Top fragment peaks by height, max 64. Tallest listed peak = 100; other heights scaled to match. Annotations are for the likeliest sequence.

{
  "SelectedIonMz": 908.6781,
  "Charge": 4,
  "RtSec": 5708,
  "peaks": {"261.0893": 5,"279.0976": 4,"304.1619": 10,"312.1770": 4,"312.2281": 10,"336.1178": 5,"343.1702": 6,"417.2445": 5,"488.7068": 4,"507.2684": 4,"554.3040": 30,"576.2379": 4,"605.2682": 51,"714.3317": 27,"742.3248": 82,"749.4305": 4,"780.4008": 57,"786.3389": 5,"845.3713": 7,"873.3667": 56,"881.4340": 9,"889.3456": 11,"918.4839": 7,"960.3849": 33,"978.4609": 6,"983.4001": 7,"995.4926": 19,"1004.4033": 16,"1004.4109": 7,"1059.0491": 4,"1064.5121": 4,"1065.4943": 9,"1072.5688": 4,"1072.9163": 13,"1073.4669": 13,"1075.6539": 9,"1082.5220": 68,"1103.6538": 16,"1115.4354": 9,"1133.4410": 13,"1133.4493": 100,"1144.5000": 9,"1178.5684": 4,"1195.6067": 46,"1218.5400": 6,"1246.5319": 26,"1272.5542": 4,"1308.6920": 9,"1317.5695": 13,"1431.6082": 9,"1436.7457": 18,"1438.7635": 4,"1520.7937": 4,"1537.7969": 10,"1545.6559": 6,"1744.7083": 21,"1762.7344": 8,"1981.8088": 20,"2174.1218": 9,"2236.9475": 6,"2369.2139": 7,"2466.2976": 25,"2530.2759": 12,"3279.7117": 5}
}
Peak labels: 304.1619 is y2 +ER, 417.2445 is y3 +I, 554.3040 is y4 +H, 780.4008 is y6 +PE, 995.4926 is y8 +NT, 1082.5220 is y9 +S, 1195.6067 is y10 +L, 1308.6920 is y11 +L, 1436.7457 is y13 +GA, 1537.7969 is y14 +T, 343.1702 is b3 +ARD, 605.2682 is b5 +FD, 742.3248 is b6 +H, 873.3667 is b7 +M, 1004.4109 is b8 +M, 1133.4493 is b9 +E, 1246.5319 is b10 +I, 1317.5695 is b11 +A, 1431.6082 is b12 +N, 1545.6559 is b13 +N, 1981.8088 is b17, 978.4609 is y8-NH3, 1064.5121 is y9-H2O, 1065.4943 is y9-NH3, 1178.5684 is y10-NH3, 1115.4354 is b9-H2O, 1744.7083 is b15-NH3, 714.3317 is a6, 845.3713 is a7, 1218.5400 is a10, 261.0893 is internal ME, 279.0976 is internal DY, 336.1178 is internal DYG
Peptide matches:
* ARDFDHMMEIANNTDYGLTGALLSNTPEHIER, probability 99%
PTMs: none | Explained intensity: 73% | Bond coverage: 21 of 31 | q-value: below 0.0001 | Neutral mass: 3630.683 Da
Probable second peptide in the scan: VVLIGDTFDDSYEQAIACSEEEHR, 3+, precursor 909.41. Ions: 312.1770 is y2, 312.2281 is b3, 786.3389 is y6, 889.3456 is y7, 960.3849 is y8, 1073.4669 is y9, 1144.5000 is y10, 1272.5542 is y11

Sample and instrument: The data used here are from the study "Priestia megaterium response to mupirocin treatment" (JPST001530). The sample was sourced from Priestia megaterium NBRC 15308 = ATCC 14581. Experimental condition: strain: NBRC 15308 (ATCC 14581). The protease used was trypsin. Data were collected on Q Exactive.